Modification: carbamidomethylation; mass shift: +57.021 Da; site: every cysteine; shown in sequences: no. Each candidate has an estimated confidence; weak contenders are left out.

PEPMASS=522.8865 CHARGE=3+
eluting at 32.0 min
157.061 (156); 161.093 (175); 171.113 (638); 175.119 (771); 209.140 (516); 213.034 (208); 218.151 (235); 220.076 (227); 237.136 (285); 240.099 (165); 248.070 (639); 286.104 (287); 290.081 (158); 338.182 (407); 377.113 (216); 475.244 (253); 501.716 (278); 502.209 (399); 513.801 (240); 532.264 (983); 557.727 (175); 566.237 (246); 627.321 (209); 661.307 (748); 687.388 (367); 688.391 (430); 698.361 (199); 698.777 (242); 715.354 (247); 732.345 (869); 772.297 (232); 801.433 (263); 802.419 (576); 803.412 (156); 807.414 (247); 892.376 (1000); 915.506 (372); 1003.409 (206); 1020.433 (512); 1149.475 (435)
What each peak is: 175.119 y1 +R; 338.182 y2 +Y; 475.244 y3 +H; 532.264 y4 +G; 661.307 y5 +E; 732.345 y6 +A; 892.376 y7 +C; 1020.433 y8 +Q; 1149.475 y9 +E; 698.777 y11^2 +SC; 171.113 b2 +GL; 1003.409 y8-17; 501.716 y8-18^2; 502.209 y8-17^2; 566.237 y9-18^2; 220.076 internal SC-28; 248.070 internal SC; 290.081 internal CE; 377.113 internal SCE
Call: GLSCEQCAEGHYR, firm, 99%
PTMs: only the fixed ones
Molecular formula: C62H95N21O23S2
Error: +1.6 ppm
Matched intensity: 62%
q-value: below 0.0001
Protein: Laminin subunit alpha (A0A8R2LYW9)
Organism: Bombyx mori
Order not shown by the fragments: G1-L2, S3-C4

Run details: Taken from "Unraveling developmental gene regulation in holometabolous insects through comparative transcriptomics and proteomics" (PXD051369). Organism(s): Bombyx mori. Protein cleavage by trypsin. How were the spectra acquired? On Orbitrap Exploris 480, using HCD.